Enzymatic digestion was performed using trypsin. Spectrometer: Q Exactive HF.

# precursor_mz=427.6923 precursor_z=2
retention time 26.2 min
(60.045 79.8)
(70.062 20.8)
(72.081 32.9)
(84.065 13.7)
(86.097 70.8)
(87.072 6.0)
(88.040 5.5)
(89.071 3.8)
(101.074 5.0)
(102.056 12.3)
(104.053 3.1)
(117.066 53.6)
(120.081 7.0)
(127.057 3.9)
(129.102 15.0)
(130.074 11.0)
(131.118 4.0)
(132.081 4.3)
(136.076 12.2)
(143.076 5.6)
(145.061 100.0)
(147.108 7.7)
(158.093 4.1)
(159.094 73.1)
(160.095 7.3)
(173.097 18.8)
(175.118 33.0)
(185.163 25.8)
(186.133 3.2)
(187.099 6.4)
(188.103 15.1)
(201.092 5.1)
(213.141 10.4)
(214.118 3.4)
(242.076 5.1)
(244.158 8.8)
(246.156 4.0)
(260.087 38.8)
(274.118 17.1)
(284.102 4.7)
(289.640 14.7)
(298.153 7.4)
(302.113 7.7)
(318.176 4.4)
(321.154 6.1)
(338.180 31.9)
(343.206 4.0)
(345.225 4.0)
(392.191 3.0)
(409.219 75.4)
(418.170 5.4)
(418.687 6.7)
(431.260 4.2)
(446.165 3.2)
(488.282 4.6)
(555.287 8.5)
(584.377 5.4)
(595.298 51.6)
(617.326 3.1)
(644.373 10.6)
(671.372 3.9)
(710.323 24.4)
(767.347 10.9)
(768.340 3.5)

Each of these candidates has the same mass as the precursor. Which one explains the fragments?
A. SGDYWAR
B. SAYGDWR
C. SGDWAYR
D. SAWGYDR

C
Series b and y, matched ions: 8 for A, 2 for B, 10 for C and 2 for D.

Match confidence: very high
Fragment assignments: 60.045 is a1, 88.040 is imm(D), 117.066 is a2, 136.076 is imm(Y), 145.061 is b2, 158.093 is y1-NH3, 175.118 is y1, 242.076 is b3-H2O, 260.087 is b3, 274.118 is internal-DW-CO, 289.640 is y4-NH3++, 298.153 is y4++, 302.113 is internal-DW, 321.154 is y2-NH3, 338.180 is y2, 392.191 is y3-NH3, 409.219 is y3, 418.170 is a4, 418.687 is p-H2O++, 446.165 is b4, 595.298 is y4, 710.323 is y5, 767.347 is y6